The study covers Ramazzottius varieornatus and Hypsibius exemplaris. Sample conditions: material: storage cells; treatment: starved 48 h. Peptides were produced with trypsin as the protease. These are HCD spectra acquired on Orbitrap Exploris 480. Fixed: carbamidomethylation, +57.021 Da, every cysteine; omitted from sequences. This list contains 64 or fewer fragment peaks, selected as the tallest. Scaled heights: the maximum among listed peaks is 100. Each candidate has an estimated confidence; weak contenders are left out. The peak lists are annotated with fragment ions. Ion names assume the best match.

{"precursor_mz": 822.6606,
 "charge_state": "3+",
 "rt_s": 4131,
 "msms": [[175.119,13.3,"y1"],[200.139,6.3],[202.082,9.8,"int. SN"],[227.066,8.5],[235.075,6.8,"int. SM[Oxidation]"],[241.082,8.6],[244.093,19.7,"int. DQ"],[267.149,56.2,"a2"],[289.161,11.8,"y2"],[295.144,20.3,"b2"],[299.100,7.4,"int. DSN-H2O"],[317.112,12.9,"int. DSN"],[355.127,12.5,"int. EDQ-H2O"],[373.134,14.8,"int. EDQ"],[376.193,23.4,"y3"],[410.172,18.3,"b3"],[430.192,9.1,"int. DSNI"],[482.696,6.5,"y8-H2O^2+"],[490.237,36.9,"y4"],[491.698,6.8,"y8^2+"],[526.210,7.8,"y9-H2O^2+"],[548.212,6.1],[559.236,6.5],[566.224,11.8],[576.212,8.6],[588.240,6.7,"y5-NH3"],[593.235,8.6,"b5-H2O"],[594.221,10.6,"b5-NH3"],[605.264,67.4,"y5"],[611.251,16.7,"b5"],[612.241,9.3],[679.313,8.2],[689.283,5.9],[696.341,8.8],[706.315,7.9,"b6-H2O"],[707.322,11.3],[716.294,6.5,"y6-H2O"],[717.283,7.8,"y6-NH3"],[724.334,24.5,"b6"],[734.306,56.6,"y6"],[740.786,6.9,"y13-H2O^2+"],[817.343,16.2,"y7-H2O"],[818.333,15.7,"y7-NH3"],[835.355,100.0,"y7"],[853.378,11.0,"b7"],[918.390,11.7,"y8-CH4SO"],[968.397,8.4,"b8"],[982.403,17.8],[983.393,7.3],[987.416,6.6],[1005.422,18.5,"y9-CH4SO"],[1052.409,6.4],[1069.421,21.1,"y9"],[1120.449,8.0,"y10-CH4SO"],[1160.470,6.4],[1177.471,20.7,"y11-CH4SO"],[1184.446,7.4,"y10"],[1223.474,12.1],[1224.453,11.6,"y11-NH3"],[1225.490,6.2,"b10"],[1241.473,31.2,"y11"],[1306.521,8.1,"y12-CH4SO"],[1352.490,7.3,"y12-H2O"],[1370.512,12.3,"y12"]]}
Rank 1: FFDSNIEDQEGDSM[Oxidation]TEDNSNR
Confidence in the match: 99%
Other possibilities: none
Calculated monoisotopic mass: 2464.9561 Da | Matched intensity: 84% | Bonds covered: 18 of 20 | From protein: Uncharacterized protein (RvY_09625-1, A0A1D1VA16) | Location: 175-195 | Organism: Ramazzottius varieornatus | Order taken from the database: S4-N5